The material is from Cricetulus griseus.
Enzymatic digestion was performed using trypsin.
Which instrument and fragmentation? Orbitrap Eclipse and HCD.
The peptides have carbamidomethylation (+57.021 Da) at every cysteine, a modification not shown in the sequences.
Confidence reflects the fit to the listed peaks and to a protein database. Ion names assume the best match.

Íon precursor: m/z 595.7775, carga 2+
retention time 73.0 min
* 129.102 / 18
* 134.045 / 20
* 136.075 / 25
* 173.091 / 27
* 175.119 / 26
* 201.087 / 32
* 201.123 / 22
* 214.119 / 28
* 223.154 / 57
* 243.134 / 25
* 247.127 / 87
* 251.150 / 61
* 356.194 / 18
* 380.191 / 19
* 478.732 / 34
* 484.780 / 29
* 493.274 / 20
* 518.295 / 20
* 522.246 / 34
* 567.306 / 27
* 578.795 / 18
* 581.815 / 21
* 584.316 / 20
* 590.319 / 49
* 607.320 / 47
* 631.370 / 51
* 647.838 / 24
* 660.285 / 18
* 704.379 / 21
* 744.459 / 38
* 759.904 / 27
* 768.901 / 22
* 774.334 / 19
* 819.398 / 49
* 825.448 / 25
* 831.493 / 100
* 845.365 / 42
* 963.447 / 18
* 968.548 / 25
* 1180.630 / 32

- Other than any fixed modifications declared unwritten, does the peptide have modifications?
  Negative.

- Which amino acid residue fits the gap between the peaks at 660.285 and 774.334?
  Taking the difference yields 114.049, in agreement with asparagine (N), residue mass 114.043.

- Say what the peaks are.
  134.045 y1+, 247.127 y2+, 201.087 b2+, 660.285 b7+, 774.334 b8+, 845.365 b9+, 173.091 a2+

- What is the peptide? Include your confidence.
  AESSDVANAVLD - very strong